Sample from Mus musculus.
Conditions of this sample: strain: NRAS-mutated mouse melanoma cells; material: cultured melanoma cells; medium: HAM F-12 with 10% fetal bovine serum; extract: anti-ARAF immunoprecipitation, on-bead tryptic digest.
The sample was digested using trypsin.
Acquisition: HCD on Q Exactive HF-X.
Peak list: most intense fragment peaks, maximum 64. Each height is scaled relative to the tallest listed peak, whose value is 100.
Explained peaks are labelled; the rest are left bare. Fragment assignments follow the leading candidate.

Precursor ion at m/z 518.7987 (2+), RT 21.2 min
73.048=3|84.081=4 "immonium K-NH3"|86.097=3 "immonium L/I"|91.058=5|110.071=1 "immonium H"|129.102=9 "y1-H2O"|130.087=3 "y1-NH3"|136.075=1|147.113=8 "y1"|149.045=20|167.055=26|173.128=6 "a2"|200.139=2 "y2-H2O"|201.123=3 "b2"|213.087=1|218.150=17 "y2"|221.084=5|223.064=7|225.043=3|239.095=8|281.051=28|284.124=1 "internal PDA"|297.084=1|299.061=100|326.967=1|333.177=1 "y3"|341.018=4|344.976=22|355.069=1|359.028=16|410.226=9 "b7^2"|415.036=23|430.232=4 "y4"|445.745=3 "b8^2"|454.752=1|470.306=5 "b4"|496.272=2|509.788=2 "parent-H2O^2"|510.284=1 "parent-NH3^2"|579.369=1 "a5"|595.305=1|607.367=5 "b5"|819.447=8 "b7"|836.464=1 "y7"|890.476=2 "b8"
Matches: {"SLLRHPDAK": "secure, 99%"}
Modified residues: none
Cleavages seen: 6 of 8
Protein: 2-oxoglutarate dehydrogenase-like, mitochondrial (Ogdhl, E9Q7L0)
Protein positions: 866-874
Protein's organism: Mus musculus